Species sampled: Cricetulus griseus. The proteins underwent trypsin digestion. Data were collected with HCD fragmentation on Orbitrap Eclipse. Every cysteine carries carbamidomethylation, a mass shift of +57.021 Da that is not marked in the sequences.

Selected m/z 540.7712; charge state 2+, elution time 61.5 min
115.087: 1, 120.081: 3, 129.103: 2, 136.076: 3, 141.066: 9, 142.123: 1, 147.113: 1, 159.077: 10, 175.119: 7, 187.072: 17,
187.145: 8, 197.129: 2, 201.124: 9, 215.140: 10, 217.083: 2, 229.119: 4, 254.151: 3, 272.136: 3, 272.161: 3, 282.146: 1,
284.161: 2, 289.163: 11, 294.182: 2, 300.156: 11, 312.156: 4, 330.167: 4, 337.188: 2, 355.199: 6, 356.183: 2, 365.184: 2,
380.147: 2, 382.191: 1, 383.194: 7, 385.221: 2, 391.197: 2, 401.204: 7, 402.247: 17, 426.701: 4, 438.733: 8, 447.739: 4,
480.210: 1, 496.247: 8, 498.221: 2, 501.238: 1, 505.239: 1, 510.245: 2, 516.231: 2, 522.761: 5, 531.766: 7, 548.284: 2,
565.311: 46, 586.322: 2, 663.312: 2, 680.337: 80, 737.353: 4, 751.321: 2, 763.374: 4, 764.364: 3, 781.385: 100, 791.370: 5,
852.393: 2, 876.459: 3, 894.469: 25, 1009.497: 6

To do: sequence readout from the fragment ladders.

The precursor ion (m/z 540.7712, charge 2+) has a neutral mass of 1079.528 Da.

y-ion ladder, read starting at the C-terminus, from H2O plus a proton (19.018):
y1 175.119: +156.101 = R
y2 289.163: +114.044 = N
y3 402.247: +113.084 = L/I
y4 565.311: +163.064 = Y
y5 680.337: +115.026 = D
y6 781.385: +101.048 = T
y7 894.469: +113.084 = L/I
y8 1009.497: +115.028 = D
Step from the last y ion to MH+: 71.04 = A

b ladder (N-terminus first), start = proton (1.007):
b(n) 187.072: +186.065 = a mass that would fit W, or A + D, or E + G
b(n) 300.156: +113.084 = L/I
b(n) 401.204: +101.048 = T
b(n) 516.231: +115.027 = D

Record: peptide ADLTDYLNR, matched; mass 1079.525 Da, calculated. The masses do not tell L from I, so that choice is not read from the ladders.

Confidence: confident, 99%
Peak identities:
175.119 y1
289.163 y2
402.247 y3
565.311 y4
680.337 y5
781.385 y6
391.197 y6(2+)
894.469 y7
447.739 y7(2+)
1009.497 y8
187.072 b2
300.156 b3
401.204 b4
516.231 b5
272.136 y2-NH3
385.221 y3-NH3
548.284 y4-NH3
663.312 y5-NH3
763.374 y6-H2O
764.364 y6-NH3
382.191 y6-H2O(2+)
876.459 y7-H2O
438.733 y7-H2O(2+)
496.247 y8-H2O(2+)
282.146 b3-H2O
383.194 b4-H2O
498.221 b5-H2O
159.077 a2
272.161 a3
531.766 p-H2O(2+)
187.145 LT-CO internal
197.129 LT-H2O internal
201.124 DL-CO internal
215.140 LT internal
217.083 TD internal
229.119 DL internal
312.156 DLT-H2O internal
330.167 DLT internal
380.147 TDY internal
136.076 Y immonium